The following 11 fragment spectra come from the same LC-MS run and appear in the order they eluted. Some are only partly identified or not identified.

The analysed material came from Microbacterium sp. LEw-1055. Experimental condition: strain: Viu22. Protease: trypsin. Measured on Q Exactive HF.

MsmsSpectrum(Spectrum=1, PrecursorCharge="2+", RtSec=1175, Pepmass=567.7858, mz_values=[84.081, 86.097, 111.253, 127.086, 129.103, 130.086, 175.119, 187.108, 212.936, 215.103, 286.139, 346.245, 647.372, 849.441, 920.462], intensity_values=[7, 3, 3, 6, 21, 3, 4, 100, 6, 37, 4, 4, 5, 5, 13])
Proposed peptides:
#1 DVASDVSDKAK (confidence 0.90)
Ions assigned:
84.081 → K-NH3 immonium
129.103 → y1-H2O
130.086 → y1-NH3
187.108 → a2
215.103 → b2
286.139 → b3
346.245 → y3
647.372 → y6
920.462 → y9

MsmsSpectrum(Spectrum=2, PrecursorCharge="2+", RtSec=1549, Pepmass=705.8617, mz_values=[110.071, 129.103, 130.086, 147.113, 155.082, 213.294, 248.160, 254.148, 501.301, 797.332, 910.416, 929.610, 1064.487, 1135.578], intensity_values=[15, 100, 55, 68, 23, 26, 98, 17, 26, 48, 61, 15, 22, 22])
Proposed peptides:
#1 DMAHRGELPGVTK (confidence 0.90)
Ions assigned:
110.071 → H immonium
129.103 → y1-H2O
130.086 → y1-NH3
147.113 → y1
155.082 → int. PG
248.160 → y2
254.148 → int. PGV
501.301 → y5
797.332 → b7
910.416 → b8
1064.487 → b10

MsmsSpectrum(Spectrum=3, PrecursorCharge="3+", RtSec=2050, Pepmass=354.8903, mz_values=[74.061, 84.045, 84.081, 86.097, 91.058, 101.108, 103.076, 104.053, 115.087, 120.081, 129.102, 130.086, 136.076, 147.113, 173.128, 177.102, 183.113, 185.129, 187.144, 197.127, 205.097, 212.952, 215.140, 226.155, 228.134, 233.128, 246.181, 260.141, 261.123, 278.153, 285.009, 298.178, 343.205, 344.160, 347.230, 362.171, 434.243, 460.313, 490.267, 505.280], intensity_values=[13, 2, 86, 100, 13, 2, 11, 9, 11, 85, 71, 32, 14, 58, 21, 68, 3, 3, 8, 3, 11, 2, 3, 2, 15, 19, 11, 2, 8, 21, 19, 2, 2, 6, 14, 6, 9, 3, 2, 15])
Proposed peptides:
#1 IKPYTLTVK (confidence 0.99)
Ions assigned:
74.061 → y1²⁺
84.081 → K-NH3 immonium
86.097 → L/I immonium
101.108 → K immonium
129.102 → y1-H2O
130.086 → y1-NH3
136.076 → Y immonium
147.113 → y1
246.181 → y2
344.160 → int. PYT-H2O
347.230 → y3
362.171 → int. PYT
460.313 → y4
490.267 → int. KPYT

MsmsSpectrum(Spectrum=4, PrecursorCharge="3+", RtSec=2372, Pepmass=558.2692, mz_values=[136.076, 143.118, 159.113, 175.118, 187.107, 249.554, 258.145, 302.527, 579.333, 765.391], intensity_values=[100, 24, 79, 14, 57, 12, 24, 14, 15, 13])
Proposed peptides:
#1 SVAVYSDADADAPHVR (confidence 0.90)
Ions assigned:
136.076 → Y immonium
159.113 → a2
175.118 → y1
187.107 → b2
258.145 → b3
579.333 → y5
765.391 → y7

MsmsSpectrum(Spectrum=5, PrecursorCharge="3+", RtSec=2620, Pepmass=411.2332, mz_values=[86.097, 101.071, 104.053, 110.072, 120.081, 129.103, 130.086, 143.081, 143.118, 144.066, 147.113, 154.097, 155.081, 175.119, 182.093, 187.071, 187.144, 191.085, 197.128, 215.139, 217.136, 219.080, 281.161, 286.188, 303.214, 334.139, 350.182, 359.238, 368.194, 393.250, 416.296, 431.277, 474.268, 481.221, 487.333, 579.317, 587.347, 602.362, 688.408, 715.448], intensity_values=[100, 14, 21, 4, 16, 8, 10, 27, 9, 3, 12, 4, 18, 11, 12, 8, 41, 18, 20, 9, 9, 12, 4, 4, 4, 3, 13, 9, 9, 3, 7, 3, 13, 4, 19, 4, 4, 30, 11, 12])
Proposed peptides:
#1 QAVSMIDAIRK (confidence 0.99)
Ions assigned:
86.097 → L/I immonium
101.071 → a1
104.053 → M immonium
129.103 → y1-H2O
130.086 → y1-NH3
147.113 → y1
182.093 → b2-H2O
187.071 → int. DA
191.085 → int. SM-CO
219.080 → int. SM
281.161 → b3-H2O
286.188 → y2-NH3
303.214 → y2
368.194 → b4-H2O
416.296 → y3
487.333 → y4
602.362 → y5
715.448 → y6

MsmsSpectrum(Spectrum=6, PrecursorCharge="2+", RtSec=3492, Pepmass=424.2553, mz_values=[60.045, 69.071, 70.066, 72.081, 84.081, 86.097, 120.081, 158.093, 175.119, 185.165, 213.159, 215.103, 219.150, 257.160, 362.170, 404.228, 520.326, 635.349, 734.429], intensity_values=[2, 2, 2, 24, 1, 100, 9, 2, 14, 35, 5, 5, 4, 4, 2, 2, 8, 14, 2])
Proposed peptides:
#1 IVDVFVR (confidence 0.99)
Ions assigned:
72.081 → V immonium
86.097 → L/I immonium
120.081 → F immonium
158.093 → y1-NH3
175.119 → y1
185.165 → a2
213.159 → b2
215.103 → int. VD
257.160 → y2-NH3
362.170 → int. DVF
404.228 → y3-NH3
520.326 → y4
635.349 → y5
734.429 → y6

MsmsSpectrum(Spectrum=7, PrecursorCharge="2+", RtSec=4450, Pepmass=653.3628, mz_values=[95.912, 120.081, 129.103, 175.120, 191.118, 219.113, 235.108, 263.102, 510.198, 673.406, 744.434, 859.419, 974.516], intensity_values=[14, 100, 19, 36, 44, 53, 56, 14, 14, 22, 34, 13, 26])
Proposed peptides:
#1 AFITEATALAAAR (confidence 0.90)
Ions assigned:
120.081 → F immonium
175.120 → y1
191.118 → a2
219.113 → b2
673.406 → y7
744.434 → y8
974.516 → y10

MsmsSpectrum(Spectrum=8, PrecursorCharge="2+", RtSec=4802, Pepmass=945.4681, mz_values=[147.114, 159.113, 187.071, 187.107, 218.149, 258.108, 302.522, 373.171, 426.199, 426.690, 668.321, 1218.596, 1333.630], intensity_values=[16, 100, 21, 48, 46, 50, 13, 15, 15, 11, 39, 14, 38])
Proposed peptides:
#1 SVADALDAAATHVSFTDAK (confidence 0.90)
Ions assigned:
147.114 → y1
159.113 → a2
187.071 → int. AD
187.107 → b2
218.149 → y2
258.108 → int. ADA
373.171 → b4
426.199 → b5-H2O
668.321 → y6
1218.596 → y12
1333.630 → y13

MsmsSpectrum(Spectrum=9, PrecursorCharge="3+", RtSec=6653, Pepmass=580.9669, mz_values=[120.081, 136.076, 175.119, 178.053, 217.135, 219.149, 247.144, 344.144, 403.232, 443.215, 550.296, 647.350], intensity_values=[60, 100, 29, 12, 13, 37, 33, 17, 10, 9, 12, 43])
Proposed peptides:
#1 FVVIDDLYEPFVER (confidence 0.90)
Ions assigned:
120.081 → F immonium
136.076 → Y immonium
175.119 → y1
219.149 → a2
247.144 → b2
344.144 → int. IDD
403.232 → y3
443.215 → int. VIDD
550.296 → y4
647.350 → y5

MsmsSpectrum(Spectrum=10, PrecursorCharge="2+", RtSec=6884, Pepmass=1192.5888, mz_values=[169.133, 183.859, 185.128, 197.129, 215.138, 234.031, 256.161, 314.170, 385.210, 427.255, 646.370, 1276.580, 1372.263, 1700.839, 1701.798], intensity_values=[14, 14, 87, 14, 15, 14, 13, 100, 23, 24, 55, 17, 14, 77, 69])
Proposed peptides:
#1 LAEIAADPVEVDDDVADMIINR (confidence 0.90)
Ions assigned:
169.133 → int. PV-CO
185.128 → b2
197.129 → int. PV
314.170 → b3
385.210 → int. AEIA
427.255 → b4
646.370 → y5
1276.580 → y11

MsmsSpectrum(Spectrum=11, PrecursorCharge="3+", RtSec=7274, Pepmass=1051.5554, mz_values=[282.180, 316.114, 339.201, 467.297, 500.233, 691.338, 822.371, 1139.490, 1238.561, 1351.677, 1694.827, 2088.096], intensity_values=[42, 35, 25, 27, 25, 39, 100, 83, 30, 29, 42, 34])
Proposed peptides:
#1 AAGEELGPLAGVPLAIKDVLVTTDMPSTSGSR (confidence 0.60)
Ions assigned:
282.180 → int. PLA
316.114 → int. GEE
339.201 → int. GPLA
691.338 → y7
822.371 → y8
1139.490 → y11
1238.561 → y12
1351.677 → y13
2088.096 → y20